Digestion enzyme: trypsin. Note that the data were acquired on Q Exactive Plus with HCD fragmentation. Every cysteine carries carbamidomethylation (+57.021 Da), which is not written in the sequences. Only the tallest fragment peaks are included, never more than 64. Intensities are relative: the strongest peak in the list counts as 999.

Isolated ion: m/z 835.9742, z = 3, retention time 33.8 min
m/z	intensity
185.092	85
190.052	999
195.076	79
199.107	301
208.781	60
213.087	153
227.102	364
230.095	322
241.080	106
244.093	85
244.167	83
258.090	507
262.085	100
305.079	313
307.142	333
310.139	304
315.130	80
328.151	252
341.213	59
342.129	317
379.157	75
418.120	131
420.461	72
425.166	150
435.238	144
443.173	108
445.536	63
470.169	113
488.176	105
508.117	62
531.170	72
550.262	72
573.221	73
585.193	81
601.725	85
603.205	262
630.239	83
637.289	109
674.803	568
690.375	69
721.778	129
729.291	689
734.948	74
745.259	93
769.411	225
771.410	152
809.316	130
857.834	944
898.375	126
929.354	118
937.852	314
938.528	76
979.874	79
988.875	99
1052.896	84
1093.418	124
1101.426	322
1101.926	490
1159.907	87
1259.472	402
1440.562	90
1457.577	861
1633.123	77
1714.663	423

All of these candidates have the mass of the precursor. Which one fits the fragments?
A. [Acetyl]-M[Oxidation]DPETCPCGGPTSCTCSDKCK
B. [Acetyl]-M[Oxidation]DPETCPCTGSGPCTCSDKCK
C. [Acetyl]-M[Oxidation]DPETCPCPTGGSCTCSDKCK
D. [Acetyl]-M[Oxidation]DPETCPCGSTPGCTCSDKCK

Answer: C

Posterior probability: 99%
Interpreted peaks: y2 +CK = 307.142, y3 +K = 435.238, y4 +D = 550.262, y5 +S = 637.289, y7 +TC = 898.375, y9++ +SC = 573.221, y10++ +G = 601.725, y11 +G = 1259.472, y11++ = 630.239, y13 +PT = 1457.577, y13++ = 729.291, y14++ +C = 809.316, y15 +P = 1714.663, y15++ = 857.834, y16++ +C = 937.852, y18++ +ET = 1052.896, y19++ +P = 1101.426, b1 +[Acetyl]-M[Oxidation] = 190.052, b2 +D = 305.079, b4 +PE = 531.170, y13-NH3 = 1440.562, y17-NH3++ = 979.874, b2-CH4SO = 241.080, DP-CO internal = 185.092, PT internal = 199.107, DP internal = 213.087, PE internal = 227.102, CP-CO internal = 230.095, CP internal = 258.090, TC internal = 262.085, PET-H2O internal = 310.139, PET internal = 328.151, DPE internal = 342.129, CPC internal = 418.120, DPET internal = 443.173, PETC internal = 488.176, PETCPC internal = 745.259, y19++ isotope = 1101.926